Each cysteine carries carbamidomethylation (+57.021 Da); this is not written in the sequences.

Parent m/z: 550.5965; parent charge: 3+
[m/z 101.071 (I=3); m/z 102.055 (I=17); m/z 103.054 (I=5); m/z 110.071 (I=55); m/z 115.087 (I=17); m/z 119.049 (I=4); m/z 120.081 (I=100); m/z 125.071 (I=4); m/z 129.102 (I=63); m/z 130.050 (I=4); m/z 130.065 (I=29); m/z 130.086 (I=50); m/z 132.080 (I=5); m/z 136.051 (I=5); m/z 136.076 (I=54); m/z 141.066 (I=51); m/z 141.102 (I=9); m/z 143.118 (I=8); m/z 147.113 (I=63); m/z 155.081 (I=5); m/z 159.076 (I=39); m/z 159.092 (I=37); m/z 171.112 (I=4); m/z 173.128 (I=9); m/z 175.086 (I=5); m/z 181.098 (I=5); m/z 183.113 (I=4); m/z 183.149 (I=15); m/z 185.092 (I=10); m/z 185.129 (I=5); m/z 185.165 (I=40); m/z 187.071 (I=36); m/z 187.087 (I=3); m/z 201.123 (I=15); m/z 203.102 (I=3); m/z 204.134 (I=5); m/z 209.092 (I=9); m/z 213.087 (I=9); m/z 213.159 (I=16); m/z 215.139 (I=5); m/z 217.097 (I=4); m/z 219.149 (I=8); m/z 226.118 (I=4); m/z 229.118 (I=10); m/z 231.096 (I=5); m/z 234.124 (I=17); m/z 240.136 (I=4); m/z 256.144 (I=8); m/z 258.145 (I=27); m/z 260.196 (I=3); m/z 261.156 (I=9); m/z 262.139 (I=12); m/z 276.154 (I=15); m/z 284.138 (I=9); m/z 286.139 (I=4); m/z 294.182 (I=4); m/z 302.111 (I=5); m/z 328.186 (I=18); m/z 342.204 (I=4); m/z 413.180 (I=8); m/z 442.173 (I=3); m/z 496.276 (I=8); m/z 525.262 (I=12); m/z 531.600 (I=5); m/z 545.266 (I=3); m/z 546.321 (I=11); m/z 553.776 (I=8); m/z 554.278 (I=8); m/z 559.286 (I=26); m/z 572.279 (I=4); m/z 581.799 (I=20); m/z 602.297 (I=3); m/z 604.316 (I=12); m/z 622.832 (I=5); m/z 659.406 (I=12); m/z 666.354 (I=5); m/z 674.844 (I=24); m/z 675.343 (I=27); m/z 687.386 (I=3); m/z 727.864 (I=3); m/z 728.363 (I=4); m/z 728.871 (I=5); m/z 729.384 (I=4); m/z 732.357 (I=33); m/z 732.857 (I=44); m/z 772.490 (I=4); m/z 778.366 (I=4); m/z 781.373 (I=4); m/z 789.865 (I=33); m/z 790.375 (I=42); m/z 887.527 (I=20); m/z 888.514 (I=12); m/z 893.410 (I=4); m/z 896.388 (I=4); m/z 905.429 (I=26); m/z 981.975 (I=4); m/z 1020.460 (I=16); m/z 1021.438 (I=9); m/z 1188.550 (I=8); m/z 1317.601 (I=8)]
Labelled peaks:
147.113,y(1)
129.102,y(1)-H2O
136.076,imm. Y
130.086,y(1)-NH3
732.857,y(11)++ isotope
159.076,a(2)
159.092,imm. W
187.071,b(2)
789.865,y(12)++
732.357,y(11)++
675.343,y(10)++ isotope
258.145,y(2)-H2O
559.286,y(4)
674.844,y(10)++
581.799,y(9)++
102.055,imm. E
276.154,y(2)
525.262,y(8)++
413.180,int(PWE)
1188.550,b(10)
893.410,y(7)
Likeliest peptide: ADDWLRYGNPWEK (99%)
Mods: none | Chemical formula: C76H104N20O22 | Monoisotopic mass: 1648.7634 Da | Precursor mass error: +2.6 ppm | Intensity explained: 43% | Observed mass: 1648.768 Da | Residues whose order the peaks leave open: Y7-N9

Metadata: The specimen is from Homo sapiens. Sample conditions: method: Q Exactive, LC-MS/MS. Fragmented by HCD.